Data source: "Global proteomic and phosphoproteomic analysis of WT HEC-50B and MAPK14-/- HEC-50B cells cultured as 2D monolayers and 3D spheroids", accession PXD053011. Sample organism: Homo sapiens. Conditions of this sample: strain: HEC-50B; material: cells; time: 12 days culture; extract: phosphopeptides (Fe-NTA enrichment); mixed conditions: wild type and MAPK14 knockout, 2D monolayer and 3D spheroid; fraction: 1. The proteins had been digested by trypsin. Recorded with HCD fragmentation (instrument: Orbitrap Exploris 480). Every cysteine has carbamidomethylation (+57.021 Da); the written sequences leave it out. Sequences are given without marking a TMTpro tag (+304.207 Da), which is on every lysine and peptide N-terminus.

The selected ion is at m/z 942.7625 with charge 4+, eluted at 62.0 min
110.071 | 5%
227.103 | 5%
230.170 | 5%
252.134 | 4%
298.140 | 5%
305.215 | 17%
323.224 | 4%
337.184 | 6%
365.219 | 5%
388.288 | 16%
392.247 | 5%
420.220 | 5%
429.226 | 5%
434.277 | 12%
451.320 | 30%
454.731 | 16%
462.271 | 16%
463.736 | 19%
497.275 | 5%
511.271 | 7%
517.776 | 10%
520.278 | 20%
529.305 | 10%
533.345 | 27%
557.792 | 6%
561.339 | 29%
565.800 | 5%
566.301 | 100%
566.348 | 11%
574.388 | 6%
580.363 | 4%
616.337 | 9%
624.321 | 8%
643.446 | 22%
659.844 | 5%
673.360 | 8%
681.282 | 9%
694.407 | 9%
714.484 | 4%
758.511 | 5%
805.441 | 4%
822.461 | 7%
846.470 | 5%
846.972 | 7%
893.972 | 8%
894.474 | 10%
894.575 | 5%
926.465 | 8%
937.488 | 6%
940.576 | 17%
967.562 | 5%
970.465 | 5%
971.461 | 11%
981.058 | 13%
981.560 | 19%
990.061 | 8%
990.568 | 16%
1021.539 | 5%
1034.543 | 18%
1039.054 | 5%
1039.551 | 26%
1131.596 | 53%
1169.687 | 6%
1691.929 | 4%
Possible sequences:
* SHSGPS(ph)SLPEAPLKPPGPLVPPDQQDK - 0.55
* SHSGPSS(ph)LPEAPLKPPGPLVPPDQQDK - 0.45
Positional isomers that this scan does not fully resolve.
From protein: Golgin subfamily A member 3 (GOLGA3, Q08378)
What each peak is (first sequence):
110.071 | 5% [H immonium]
227.103 | 5% [internal PE]
230.170 | 5% [none]
252.134 | 4% [internal PPG]
298.140 | 5% [internal PEA]
305.215 | 17% [tag ion]
323.224 | 4% [none]
337.184 | 6% [b4++]
365.219 | 5% [internal PGPL]
388.288 | 16% [none]
392.247 | 5% [b1]
420.220 | 5% [b6-H3PO4++]
429.226 | 5% [none]
434.277 | 12% [none]
451.320 | 30% [y1]
454.731 | 16% [none]
462.271 | 16% [internal PPGPL]
463.736 | 19% [b7-H3PO4++]
497.275 | 5% [none]
511.271 | 7% [none]
517.776 | 10% [y6++]
520.278 | 20% [b8-H3PO4++]
529.305 | 10% [b2]
533.345 | 27% [none]
557.792 | 6% [y7-NH3++]
561.339 | 29% [internal PPGPLV]
565.800 | 5% [none]
566.301 | 100% [y7++]
566.348 | 11% [y2]
574.388 | 6% [none]
580.363 | 4% [none]
616.337 | 9% [b3]
624.321 | 8% [none]
643.446 | 22% [internal PLK]
659.844 | 5% [none]
673.360 | 8% [b4]
681.282 | 9% [internal PPDQQD]
694.407 | 9% [y3]
714.484 | 4% [internal APLK]
758.511 | 5% [none]
805.441 | 4% [y4-NH3]
822.461 | 7% [y4]
846.470 | 5% [y13++]
846.972 | 7% [y13++ isotope]
893.972 | 8% [none]
894.474 | 10% [none]
894.575 | 5% [internal PLKPPG]
926.465 | 8% [b7-H3PO4]
937.488 | 6% [y5]
940.576 | 17% [internal PEAPLK]
967.562 | 5% [none]
970.465 | 5% [none]
971.461 | 11% [none]
981.058 | 13% [none]
981.560 | 19% [none]
990.061 | 8% [b14-H3PO4++]
990.568 | 16% [b14-H3PO4++ isotope]
1021.539 | 5% [none]
1034.543 | 18% [y6]
1039.054 | 5% [b14++]
1039.551 | 26% [b8-H3PO4]
1131.596 | 53% [y7]
1169.687 | 6% [none]
1691.929 | 4% [y13]